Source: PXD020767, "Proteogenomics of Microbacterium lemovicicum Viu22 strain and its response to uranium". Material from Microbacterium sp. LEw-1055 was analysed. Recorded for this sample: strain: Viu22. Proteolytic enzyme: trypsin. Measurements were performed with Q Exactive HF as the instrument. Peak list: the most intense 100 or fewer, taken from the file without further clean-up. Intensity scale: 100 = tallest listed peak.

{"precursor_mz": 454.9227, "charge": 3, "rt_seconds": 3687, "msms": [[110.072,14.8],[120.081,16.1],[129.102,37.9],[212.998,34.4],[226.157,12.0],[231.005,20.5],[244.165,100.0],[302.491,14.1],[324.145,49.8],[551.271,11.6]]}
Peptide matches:
1) WHVQIGSTPIPK	90%
Calculated monoisotopic mass: 1361.7456 Da
Precursor mass error: +0.5 ppm
Bonds covered: 3 of 11
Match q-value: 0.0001
Precursor neutral mass: 1361.746 Da
What each peak is: 244.17 y2+ +PK, 324.15 b2+ +WH, 551.27 b4+ +VQ, 129.10 y1-H2O+, 110.07 imm H